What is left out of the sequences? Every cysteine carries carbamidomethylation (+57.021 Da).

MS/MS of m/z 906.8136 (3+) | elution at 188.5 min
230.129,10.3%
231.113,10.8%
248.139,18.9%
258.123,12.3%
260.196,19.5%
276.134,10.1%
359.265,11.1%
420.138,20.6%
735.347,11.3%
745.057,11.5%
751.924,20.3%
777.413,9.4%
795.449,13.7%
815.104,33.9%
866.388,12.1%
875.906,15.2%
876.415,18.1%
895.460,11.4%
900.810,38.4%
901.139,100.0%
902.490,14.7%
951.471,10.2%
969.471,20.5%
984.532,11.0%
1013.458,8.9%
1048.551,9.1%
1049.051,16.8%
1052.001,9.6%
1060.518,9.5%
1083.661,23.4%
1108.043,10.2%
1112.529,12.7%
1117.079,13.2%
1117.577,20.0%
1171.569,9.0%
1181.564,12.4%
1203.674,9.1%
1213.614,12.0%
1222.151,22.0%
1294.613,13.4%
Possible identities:
  QFPLHEMFVSPQGHGQQGLLQVLK (prob. 90%)
Elemental formula: C124H192N34O33S; Error: +2.9 ppm; Explained intensity: 67%; Observed mass: 2717.419 Da
Fragment matches: 248.139 [a2]; 258.123 [b2-H2O]; 260.196 [y2]; 276.134 [b2]; 359.265 [y3]; 735.347 [b6-NH3]; 751.924 [y14++]; 795.449 [y15++]; 815.104 [y22+++]; 866.388 [b7-NH3]; 900.810 [prec-H2O+++]; 901.139 [prec-NH3+++]; 1013.458 [b8-NH3]; 1048.551 [y19++]; 1049.051 [y19++ isotope]; 1083.661 [y10]; 1108.043 [b20-NH3++]; 1112.529 [b9-NH3]; 1117.079 [y20++]; 1117.577 [y20++ isotope]; 1171.569 [b21-H2O++]; 1203.674 [y11-NH3]; 1222.151 [y22++]

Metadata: Sample: Homo sapiens. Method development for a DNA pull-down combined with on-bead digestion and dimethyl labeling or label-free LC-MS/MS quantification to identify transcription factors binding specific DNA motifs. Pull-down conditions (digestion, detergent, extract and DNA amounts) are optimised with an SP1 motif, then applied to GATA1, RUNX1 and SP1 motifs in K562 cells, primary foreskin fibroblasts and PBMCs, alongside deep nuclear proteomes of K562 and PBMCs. Recorded for this sample: material: peripheral blood mononuclear cell nuclear extract; treatment: none (nuclear proteome); extract: nuclear extract, FASP digest; method: label-free, SAX fractionation; fraction: SAX pH 4. For digestion, trypsin was used. MS2 fragmentation method: HCD.